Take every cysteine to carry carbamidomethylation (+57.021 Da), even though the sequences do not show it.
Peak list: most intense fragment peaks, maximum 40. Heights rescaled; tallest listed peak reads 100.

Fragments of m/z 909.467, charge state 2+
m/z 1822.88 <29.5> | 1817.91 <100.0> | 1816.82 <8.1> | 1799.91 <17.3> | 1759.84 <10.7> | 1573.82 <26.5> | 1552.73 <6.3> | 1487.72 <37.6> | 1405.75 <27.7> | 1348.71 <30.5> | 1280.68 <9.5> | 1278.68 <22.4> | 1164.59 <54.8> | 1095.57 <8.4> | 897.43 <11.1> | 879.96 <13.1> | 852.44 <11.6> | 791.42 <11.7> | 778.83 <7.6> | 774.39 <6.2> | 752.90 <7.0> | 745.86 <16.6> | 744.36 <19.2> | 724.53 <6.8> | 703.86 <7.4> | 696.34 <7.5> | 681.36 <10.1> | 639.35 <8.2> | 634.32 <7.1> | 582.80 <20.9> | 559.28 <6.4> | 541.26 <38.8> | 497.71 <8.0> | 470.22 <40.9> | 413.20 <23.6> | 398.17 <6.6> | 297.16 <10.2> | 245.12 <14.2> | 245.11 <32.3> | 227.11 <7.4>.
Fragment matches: 245.11: y2 +PE | 413.20: y4 +PA | 470.22: y5 +G | 541.26: y6 +A | 681.36: b8 | 897.43: b10 +TD | 1164.59: b13 +PVA | 1348.71: b15 +IA | 1405.75: b16 +G | 1573.82: b18 +PA
Candidate: TPAAAPTATDPVAIAGPAPE
Probability: 90%
Chemical formula: C80H128N20O28 | Calculated mass: 1816.9207 Da | Explained intensity: 40% | Bonds covered: 7 of 19 | Taxon: Caulobacter vibrioides | Peptide ends: one end was not made by the enzyme | Residues whose order the peaks leave open: T1-A8, T9-D10, P11-A13, P17-A18, P19-E20

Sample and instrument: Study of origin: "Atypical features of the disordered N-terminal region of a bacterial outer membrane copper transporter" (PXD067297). The sample is from Caulobacter vibrioides NA1000. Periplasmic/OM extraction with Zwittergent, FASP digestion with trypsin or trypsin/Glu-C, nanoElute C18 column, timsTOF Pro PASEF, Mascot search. Experimental condition: strain: NA1000; medium: PYE. Digest: trypsin. Data were collected on timsTOF Pro.